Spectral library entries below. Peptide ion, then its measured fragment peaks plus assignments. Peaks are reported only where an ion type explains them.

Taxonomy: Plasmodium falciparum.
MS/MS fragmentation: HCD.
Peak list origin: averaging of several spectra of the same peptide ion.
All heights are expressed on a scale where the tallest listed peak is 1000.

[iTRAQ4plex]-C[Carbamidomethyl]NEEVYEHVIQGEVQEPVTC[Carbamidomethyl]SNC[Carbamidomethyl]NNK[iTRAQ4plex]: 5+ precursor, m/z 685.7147
-----
101.072;164 Q immonium
102.055;214 E immonium
110.072;448 H immonium
133.044;155 C(cam) immonium
136.076;301 Y immonium
145.108;113 whole tag
169.134;483 internal-PV-CO
183.114;94 internal-VT-H2O
187.072;72 internal-GE
197.130;248 internal-PV
201.124;99 internal-VT
228.136;138 internal-VQ
229.094;72 internal-NN
230.115;66 internal-QE-CO
240.099;97 internal-QE-H2O
242.151;84 internal-IQ
258.110;173 internal-QE
262.087;109 internal-TC[Carbamidomethyl]
280.167;126 internal-PVT-H2O
291.217;564 y1
298.178;151 internal-PVT
315.132;68 internal-QGE
388.235;88 y2-NH3
405.261;345 y2
502.278;111 y3-NH3
519.304;284 y3
548.230;103 b3
603.259;1000 b8++
652.793;700 b9++
662.311;71 y4-NH3
669.311;136 y10++
677.273;228 b4
679.336;188 y4
709.336;323 b10++
773.365;322 b11++
776.343;314 b5
793.380;114 y5
801.876;208 b12++
863.392;82 y6-NH3
866.398;504 b13++
915.933;89 b14++
939.407;140 b6
1040.442;113 y7
1068.450;382 b7
1124.466;72 y8-NH3
1141.493;161 y8
1205.508;82 b8
-----
Confidence: 99%

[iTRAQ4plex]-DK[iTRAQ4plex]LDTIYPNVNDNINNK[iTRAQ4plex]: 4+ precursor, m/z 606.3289
-----
212.101;153 internal-PN
230.076;68 internal-ND
291.215;118 y1
380.723;90 b4++
405.254;285 y2
487.789;404 b6++
502.273;138 y3-NH3
519.297;1000 y3
532.328;60 b2
569.318;839 b7++
602.070;187 prec-NH3++++
602.320;259 prec-NH3++++ isotope
632.379;181 y4
654.278;60 internal-PNVNDN
674.866;669 b9++
724.400;275 b10++
746.414;163 y5
838.938;169 b12++
839.425;146 b12++ isotope
861.445;79 y6
887.437;103 b13-NH3++
895.958;189 b13++
896.447;267 b13++ isotope
952.510;74 b14++
974.562;167 b6
1137.633;313 b7
-----
Confidence: 99%

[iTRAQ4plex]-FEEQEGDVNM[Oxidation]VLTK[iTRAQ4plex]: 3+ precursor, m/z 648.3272
-----
145.108;328 whole tag
173.055;67 internal-GD
214.119;95 internal-VN
215.139;45 internal-LT
240.098;40 internal-EQ-H2O
258.108;40 internal-EQ
262.086;139 internal-NM[Oxidation]
264.183;38 a1
272.124;71 internal-GDV
284.087;56 internal-EGD-H2O
291.215;875 y1
292.177;144 b1
302.097;44 internal-EGD
361.154;46 internal-VNM[Oxidation]
374.252;55 y2-H2O
392.263;1000 y2
421.220;169 b2
487.337;85 y3-H2O
505.347;865 y3
522.269;107 a3
550.263;347 b3
604.416;334 y4
650.326;57 a4
678.322;361 b4
687.453;64 y5-CH4SO
779.371;43 a5
801.495;53 y6-CH4SO
807.364;187 b5
864.384;78 b6
961.400;67 b7-H2O
979.413;610 b7
1078.481;89 b8
1192.523;80 b9
-----
Confidence: 99%